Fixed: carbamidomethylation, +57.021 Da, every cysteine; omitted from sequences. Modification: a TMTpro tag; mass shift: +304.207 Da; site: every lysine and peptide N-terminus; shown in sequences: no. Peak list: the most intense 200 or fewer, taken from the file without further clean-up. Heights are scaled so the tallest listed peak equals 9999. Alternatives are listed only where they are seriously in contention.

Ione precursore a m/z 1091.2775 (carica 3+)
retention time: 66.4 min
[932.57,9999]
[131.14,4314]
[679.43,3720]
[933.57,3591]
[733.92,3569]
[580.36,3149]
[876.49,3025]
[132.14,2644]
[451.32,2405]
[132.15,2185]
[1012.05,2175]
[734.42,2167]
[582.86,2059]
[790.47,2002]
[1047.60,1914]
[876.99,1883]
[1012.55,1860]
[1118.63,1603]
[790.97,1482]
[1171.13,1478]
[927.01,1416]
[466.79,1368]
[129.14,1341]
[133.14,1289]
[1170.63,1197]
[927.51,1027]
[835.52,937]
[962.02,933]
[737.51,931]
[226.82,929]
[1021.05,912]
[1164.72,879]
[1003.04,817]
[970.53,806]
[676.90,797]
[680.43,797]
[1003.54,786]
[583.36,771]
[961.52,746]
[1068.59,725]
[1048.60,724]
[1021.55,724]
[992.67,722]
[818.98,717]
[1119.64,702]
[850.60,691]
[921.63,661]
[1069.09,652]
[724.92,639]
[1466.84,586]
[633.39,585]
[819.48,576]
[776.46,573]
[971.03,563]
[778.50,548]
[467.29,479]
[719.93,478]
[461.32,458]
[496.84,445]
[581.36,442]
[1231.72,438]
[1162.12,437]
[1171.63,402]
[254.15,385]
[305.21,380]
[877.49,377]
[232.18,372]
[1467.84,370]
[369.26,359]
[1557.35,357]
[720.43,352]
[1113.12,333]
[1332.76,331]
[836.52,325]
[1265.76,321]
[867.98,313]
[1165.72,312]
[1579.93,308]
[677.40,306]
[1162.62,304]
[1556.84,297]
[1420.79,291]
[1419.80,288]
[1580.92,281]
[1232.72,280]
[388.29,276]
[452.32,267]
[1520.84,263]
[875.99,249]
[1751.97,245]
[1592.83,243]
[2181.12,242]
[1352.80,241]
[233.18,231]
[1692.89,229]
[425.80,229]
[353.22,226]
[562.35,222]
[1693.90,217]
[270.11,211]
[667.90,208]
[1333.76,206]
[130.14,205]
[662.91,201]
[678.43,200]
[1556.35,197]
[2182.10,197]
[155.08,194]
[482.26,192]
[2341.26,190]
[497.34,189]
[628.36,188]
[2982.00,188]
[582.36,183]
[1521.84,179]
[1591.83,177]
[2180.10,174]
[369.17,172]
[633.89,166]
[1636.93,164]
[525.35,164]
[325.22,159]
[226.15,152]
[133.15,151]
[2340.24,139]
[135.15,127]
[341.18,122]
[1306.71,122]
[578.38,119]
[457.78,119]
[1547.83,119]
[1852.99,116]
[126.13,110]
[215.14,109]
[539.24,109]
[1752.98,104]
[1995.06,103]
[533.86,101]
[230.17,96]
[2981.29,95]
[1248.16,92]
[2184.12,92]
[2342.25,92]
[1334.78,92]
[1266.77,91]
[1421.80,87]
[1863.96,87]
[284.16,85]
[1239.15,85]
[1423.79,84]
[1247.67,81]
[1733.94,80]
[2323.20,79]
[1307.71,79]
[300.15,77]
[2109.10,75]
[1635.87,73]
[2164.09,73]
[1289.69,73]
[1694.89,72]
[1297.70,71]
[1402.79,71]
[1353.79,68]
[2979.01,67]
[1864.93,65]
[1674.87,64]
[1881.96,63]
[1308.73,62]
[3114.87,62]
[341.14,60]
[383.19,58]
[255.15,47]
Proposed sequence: KIAAGDTSNLGDTSTLADPGVVEK 99%
PTMs: only the fixed ones | Molecular formula: C123[13C]21H242N30[15N]6O48 | Precursor mass error: -0.7 ppm | Backbone bonds with an ion: 23 of 23 | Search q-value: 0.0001 | Stretches of unproven order: none
Identified fragments: 932.57 is y6, 131.14 is reporter, 679.43 is y3, 933.57 is y6 M+1, 733.92 is b9^2, 580.36 is y2, 876.49 is b12^2, 132.14 is reporter, 451.32 is y1, 132.15 is reporter, 1012.05 is b15-H2O^2, 734.42 is b9^2 M+1, 582.86 is b6^2, 790.47 is b10^2, 1047.60 is y7, 876.99 is b12^2 M+1, 1012.55 is b15-H2O^2 M+1, 1118.63 is y8, 790.97 is b10^2 M+1, 1171.13 is b18^2 M+1, 927.01 is b13^2, 466.79 is y6^2, 129.14 is reporter, 133.14 is reporter, 1170.63 is b18^2, 927.51 is b13^2 M+1, 835.52 is y5, 962.02 is b14-H2O^2 M+1, 737.51 is b1, 1021.05 is b15^2, 1164.72 is b6, 970.53 is b14^2, 676.90 is b8^2, 680.43 is y3 M+1, 583.36 is b6^2 M+1, 961.52 is b14-H2O^2, 1068.59 is b16-H2O^2, 1048.60 is y7 M+1, 1021.55 is b15^2 M+1, 992.67 is b4, 818.98 is b11^2, 1119.64 is y8 M+1, 850.60 is b2, 921.63 is b3, 1069.09 is b16-H2O^2 M+1, 724.92 is b9-H2O^2, 1466.84 is b9, 633.39 is b7^2, 819.48 is b11^2 M+1, 971.03 is b14^2 M+1, 778.50 is y4, 467.29 is y6^2 M+1, 461.32 is b3^2, 496.84 is b4^2, 581.36 is y2 M+1, 1231.72 is y9, 1162.12 is b18-NH3^2, 1171.63 is b18^2 M+2, 254.15 is int. PGV, 305.21 is whole tag, 877.49 is b12^2 M+2, 1467.84 is b9 M+1, 369.26 is b1^2, 1113.12 is b17^2, 1332.76 is y10, 836.52 is y5 M+1, 1265.76 is b7, 867.98 is b12-NH3^2, 1165.72 is b6 M+1, 1579.93 is b10, 677.40 is b8^2 M+1, 1162.62 is b18-NH3^2 M+1, 1420.79 is y11 M+1, 1419.80 is y11, 1580.92 is b10 M+1, 1232.72 is y9 M+1, 452.32 is y1 M+1, 1520.84 is y12, 1751.97 is b12, 1352.80 is b8, 1692.89 is y14, 425.80 is b2^2, 353.22 is int. PGVV, 562.35 is y2-H2O, 1693.90 is y14 M+1, 270.11 is int. DPG, 667.90 is b8-H2O^2, 1333.76 is y10 M+1, 130.14 is reporter, 155.08 is int. PG, 482.26 is int. PGVVE, 2341.26 is b18 M+1, 497.34 is b4^2 M+1, 582.36 is y2 M+2, 1521.84 is y12 M+1, 369.17 is int. DPGV, 633.89 is b7^2 M+1, 525.35 is b5^2, 133.15 is reporter, 2340.24 is b18, 135.15 is reporter, 457.78 is y6-H2O^2, 126.13 is reporter, 215.14 is int. TL, 1752.98 is b12 M+1, 1248.16 is b20^2 M+1, 2342.25 is b18 M+2, 1334.78 is y10 M+2, 1266.77 is b7 M+1, 1421.80 is y11 M+2, 1239.15 is b20-NH3^2, 1247.67 is b20^2, 2323.20 is b18-NH3, 300.15 is int. LAD, 1635.87 is y13, 1694.89 is y14 M+2, 1353.79 is b8 M+1, 1674.87 is y14-H2O, 341.14 is int. ADPG, 255.15 is int. PGV M+1

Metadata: The proteins underwent trypsin digestion. Instrument: Orbitrap Fusion Lumos.